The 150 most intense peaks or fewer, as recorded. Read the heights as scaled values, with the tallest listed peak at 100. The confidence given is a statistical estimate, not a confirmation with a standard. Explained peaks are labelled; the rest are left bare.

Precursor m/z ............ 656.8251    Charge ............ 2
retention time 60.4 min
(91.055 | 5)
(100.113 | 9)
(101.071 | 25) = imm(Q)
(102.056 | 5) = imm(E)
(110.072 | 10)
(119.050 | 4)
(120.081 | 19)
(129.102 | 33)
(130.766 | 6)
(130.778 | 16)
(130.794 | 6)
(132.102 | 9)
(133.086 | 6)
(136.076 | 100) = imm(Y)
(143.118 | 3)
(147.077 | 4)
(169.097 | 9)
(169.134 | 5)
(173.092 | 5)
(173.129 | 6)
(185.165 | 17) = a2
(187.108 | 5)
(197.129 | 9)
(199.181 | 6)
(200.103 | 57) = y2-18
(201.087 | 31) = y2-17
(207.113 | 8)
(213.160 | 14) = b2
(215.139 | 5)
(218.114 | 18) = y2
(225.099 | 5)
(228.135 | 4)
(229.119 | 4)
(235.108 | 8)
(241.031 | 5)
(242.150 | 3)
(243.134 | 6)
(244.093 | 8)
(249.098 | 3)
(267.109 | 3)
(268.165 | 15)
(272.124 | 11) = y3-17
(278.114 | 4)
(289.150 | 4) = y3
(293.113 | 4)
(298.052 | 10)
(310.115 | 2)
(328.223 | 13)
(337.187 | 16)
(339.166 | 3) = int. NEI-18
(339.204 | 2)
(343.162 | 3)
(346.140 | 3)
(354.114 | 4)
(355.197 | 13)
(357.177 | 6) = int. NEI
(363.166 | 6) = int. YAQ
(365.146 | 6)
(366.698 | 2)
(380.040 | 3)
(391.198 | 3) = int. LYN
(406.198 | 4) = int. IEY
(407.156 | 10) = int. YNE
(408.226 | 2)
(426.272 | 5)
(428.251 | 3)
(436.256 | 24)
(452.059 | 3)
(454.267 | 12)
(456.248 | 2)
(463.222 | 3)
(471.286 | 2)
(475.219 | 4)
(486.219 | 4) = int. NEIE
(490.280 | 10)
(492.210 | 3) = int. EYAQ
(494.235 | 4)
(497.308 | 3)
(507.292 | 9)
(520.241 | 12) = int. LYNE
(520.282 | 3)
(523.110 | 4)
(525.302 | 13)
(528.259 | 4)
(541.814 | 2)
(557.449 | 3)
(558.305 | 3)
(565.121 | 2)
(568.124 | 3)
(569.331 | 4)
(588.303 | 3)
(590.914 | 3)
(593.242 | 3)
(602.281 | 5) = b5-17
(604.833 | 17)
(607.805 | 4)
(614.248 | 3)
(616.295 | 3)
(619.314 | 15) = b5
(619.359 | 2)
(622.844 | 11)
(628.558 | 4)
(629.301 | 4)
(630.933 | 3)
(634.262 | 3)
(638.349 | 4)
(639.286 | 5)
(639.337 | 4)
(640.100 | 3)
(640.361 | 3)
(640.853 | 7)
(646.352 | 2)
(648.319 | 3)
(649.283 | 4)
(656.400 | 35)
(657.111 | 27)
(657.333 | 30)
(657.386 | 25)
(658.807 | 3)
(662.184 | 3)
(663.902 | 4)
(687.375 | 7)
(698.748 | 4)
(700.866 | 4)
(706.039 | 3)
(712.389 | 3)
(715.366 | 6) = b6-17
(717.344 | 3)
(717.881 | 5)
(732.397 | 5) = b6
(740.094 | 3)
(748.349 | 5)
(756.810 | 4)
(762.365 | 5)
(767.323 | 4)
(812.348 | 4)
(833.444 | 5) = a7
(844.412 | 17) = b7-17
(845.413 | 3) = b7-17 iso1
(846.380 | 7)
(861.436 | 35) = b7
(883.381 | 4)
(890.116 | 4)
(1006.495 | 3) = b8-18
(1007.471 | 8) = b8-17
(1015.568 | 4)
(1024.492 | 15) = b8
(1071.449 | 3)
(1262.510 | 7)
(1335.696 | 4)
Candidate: VLYNEIEYAQA
Match confidence: firm, 99%
Close rivals: none
Mods: none | Monoisotopic mass: 1311.6347 Da | Error: +0.7 ppm | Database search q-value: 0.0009 | Protein: Msx2-interacting protein (SPEN, Q96T58) | Location: 557-567 | Protein's organism: Homo sapiens

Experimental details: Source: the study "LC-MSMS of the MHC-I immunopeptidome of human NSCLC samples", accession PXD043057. The biological material was derived from Homo sapiens. The sample: material: lung tumor tissue; clinical group: non-small cell lung carcinoma; extract: MHC class I immunoprecipitation (W6/32), eluted peptides. The workflow contained no protease digestion step. The measurements were made on orbitrap.